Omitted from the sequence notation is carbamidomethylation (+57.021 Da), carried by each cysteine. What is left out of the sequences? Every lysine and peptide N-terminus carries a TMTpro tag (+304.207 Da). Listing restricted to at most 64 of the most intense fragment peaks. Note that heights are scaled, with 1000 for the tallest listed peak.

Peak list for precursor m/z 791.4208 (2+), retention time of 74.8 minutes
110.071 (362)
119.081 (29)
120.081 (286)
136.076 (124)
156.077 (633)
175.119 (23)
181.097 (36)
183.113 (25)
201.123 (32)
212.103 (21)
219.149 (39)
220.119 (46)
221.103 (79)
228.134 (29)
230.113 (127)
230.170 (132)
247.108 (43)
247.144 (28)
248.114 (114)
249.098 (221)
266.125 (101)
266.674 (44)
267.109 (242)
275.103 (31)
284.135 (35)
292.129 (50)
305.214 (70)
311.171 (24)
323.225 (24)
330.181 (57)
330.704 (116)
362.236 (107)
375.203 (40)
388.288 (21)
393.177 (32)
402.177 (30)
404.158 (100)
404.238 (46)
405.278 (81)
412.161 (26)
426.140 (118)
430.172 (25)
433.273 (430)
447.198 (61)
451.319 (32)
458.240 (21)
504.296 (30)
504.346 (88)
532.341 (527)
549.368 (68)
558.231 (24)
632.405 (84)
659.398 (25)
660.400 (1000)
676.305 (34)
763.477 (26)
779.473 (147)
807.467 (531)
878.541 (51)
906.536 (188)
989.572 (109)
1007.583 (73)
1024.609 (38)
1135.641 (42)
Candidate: GAVQFVTQYQH
Assignment confidence: 99%
Formula: C66[13C]7H109N17[15N]2O20; Monoisotopic mass: 1580.8272 Da; Precursor error: -0.1 ppm; Matched intensity: 79%; From protein: Protein transport protein Sec23A (Sec23a, Q01405); Location: 477-487; Organism: Mus musculus; Precursor neutral mass: 1580.827 Da
Fragment matches:
110.071 (362) [imm H]
119.081 (29) [?]
120.081 (286) [imm F]
136.076 (124) [imm Y]
156.077 (633) [y1]
175.119 (23) [?]
181.097 (36) [?]
183.113 (25) [internal-VT-H2O]
201.123 (32) [internal-VT]
212.103 (21) [internal-TQ-H2O]
219.149 (39) [internal-FV-CO]
220.119 (46) [?]
221.103 (79) [?]
228.134 (29) [internal-VQ]
230.113 (127) [internal-TQ]
230.170 (132) [?]
247.108 (43) [?]
247.144 (28) [internal-FV]
248.114 (114) [?]
249.098 (221) [?]
266.125 (101) [y2-H2O]
266.674 (44) [?]
267.109 (242) [y2-NH3]
275.103 (31) [?]
284.135 (35) [y2]
292.129 (50) [internal-QY]
305.214 (70) [intact tag]
311.171 (24) [?]
323.225 (24) [?]
330.181 (57) [?]
330.704 (116) [?]
362.236 (107) [b1]
375.203 (40) [internal-VQF]
388.288 (21) [?]
393.177 (32) [internal-TQY]
402.177 (30) [?]
404.158 (100) [?]
404.238 (46) [?]
405.278 (81) [a2]
412.161 (26) [?]
426.140 (118) [?]
430.172 (25) [y3-NH3]
433.273 (430) [b2]
447.198 (61) [y3]
451.319 (32) [?]
458.240 (21) [?]
504.296 (30) [?]
504.346 (88) [a3]
532.341 (527) [b3]
549.368 (68) [?]
558.231 (24) [y4-NH3]
632.405 (84) [a4]
659.398 (25) [?]
660.400 (1000) [b4]
676.305 (34) [y5]
763.477 (26) [?]
779.473 (147) [a5]
807.467 (531) [b5]
878.541 (51) [a6]
906.536 (188) [b6]
989.572 (109) [b7-H2O]
1007.583 (73) [b7]
1024.609 (38) [?]
1135.641 (42) [b8]

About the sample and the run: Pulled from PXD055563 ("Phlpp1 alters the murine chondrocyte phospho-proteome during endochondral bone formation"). The sample material stems from Mus musculus. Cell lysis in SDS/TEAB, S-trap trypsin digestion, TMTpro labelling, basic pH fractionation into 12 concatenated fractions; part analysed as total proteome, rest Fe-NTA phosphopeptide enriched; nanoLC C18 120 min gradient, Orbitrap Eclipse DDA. Conditions of this sample: material: chondrocytes; extract: total protein (unenriched); fraction: 07. Peptides were produced with trypsin as the protease.